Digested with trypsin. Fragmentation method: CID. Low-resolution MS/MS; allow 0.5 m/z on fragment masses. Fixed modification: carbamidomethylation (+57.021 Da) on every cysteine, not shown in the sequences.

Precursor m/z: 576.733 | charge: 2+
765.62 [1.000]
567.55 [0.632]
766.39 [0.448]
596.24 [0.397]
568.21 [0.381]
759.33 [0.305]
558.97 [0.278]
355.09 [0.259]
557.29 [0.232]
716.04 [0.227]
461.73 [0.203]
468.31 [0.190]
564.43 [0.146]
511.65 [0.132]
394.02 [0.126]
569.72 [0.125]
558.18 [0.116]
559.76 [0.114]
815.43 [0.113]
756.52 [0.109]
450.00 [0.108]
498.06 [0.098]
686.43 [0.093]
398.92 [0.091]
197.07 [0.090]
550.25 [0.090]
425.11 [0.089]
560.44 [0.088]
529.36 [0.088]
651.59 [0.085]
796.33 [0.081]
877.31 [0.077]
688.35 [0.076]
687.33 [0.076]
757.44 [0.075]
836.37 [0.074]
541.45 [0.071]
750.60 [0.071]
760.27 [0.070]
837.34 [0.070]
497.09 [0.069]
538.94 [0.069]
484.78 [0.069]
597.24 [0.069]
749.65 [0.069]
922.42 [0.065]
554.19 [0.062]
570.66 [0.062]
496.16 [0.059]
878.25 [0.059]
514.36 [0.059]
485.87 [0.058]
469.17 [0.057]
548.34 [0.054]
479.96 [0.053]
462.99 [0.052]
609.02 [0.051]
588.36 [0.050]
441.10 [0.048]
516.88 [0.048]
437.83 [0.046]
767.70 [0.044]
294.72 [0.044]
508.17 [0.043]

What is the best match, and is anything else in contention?
DDYYGNSYR
Confidence: 0.99

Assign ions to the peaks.
425.11 = y3, 596.24 = y5, 759.33 = y6, 922.42 = y7, 461.73 = y7^2, 394.02 = b3, 557.29 = b4, 815.43 = b7, 567.55 = precursor-18^2, 597.24 = y5 iso1, 760.27 = y6 iso1